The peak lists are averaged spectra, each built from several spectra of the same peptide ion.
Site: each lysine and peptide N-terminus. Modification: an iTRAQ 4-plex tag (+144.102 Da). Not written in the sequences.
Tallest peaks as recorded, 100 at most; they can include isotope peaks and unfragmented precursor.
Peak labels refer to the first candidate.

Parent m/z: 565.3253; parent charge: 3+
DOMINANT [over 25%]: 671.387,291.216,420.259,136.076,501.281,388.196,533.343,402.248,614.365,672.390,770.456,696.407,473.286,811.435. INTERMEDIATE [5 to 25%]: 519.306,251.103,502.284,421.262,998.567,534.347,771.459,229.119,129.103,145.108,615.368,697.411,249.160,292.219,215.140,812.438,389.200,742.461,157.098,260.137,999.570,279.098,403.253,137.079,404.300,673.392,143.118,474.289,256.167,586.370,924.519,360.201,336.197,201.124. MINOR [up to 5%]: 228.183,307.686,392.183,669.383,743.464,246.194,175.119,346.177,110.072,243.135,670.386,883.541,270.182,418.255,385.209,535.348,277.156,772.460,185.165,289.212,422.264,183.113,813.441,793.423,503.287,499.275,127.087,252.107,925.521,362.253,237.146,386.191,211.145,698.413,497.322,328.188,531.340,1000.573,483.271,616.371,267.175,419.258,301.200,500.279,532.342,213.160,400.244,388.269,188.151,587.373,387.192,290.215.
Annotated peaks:
291.216: y1
420.259: y2
533.343: y3
267.175: y3²⁺
696.407: y4
811.435: y5
924.519: y6
260.137: b1
388.196: b2
501.281: b3
614.365: b4
671.387: b5
770.456: b6
883.541: b7
998.567: b8
402.248: y2-H2O
793.423: y5-H2O
483.271: b3-H2O
360.201: a2
473.286: a3
586.370: a4
742.461: a6
129.103: int. GV-CO
157.098: int. GV
185.165: int. VL-CO
201.124: int. LD-CO
213.160: int. VL
215.140: int. LE-CO
229.119: int. LD
243.135: int. LE
249.160: int. YL-CO
251.103: int. DY-CO
270.182: int. LGV
277.156: int. YL
279.098: int. DY
328.188: int. VLD
385.209: int. GVLD
392.183: int. LDY
136.076: Y immonium
145.108: intact tag
137.079: Y immonium M+1
252.107: int. DY-CO M+1
292.219: y1 M+1
389.200: b2 M+1
403.253: y2-H2O M+1
421.262: y2 M+1
422.264: y2 M+2
474.289: a3 M+1
502.284: b3 M+1
503.287: b3 M+2
534.347: y3 M+1
535.348: y3 M+2
587.373: a4 M+1
615.368: b4 M+1
616.371: b4 M+2
672.390: b5 M+1
673.392: b5 M+2
697.411: y4 M+1
698.413: y4 M+2
743.464: a6 M+1
771.459: b6 M+1
772.460: b6 M+2
812.438: y5 M+1
813.441: y5 M+2
925.521: y6 M+1
999.570: b8 M+1
1000.573: b8 M+2
Rank 1: DQILGVLDYLEK
Match probability: 0.99
Formula: C72[13C]6H128N16[15N]2O23; Calculated mass: 1692.9542 Da; Explained intensity: 90%; Bond coverage: 11 of 11

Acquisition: Taxon: Plasmodium falciparum. Acquired with HCD fragmentation.